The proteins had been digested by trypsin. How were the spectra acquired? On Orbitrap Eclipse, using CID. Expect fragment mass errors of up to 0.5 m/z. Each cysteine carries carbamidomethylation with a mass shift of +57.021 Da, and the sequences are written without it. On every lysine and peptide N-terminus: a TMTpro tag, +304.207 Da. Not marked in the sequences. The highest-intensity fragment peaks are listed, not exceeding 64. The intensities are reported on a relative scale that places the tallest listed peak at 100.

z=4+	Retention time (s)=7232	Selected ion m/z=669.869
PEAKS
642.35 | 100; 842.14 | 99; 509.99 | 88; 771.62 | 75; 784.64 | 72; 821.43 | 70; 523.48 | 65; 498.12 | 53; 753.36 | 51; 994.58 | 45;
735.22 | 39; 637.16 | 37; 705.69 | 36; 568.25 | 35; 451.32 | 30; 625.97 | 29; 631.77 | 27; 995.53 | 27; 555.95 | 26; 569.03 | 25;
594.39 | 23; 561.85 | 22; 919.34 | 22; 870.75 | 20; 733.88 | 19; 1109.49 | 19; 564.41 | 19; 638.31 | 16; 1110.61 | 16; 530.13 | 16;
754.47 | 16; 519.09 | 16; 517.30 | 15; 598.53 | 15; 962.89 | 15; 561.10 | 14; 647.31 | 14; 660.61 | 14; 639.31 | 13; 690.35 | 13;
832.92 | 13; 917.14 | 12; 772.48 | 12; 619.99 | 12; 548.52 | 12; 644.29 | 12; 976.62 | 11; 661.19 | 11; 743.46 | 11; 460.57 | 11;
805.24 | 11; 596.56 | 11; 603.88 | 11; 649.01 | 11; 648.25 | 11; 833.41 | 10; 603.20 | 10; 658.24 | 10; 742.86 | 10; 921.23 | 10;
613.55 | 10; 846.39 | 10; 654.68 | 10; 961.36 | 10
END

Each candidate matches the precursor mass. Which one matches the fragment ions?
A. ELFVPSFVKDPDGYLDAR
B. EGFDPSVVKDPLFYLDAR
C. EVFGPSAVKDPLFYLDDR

The answer is B.

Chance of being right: 99%
Fragment matches:
ion	m/z
y_14(3+)	642.35
b_10(2+)	842.14
y_10(2+)	771.62
b_9(2+) or y_6	784.64
y_11(2+)	821.43
b_4	753.36
y_8	994.58
y_5	637.16
y_8 M+1	995.53
y_12(2+)	870.75
y_9	1109.49
y_9 M+1	1110.61
b_4 M+1	754.47
y_14(2+)	962.89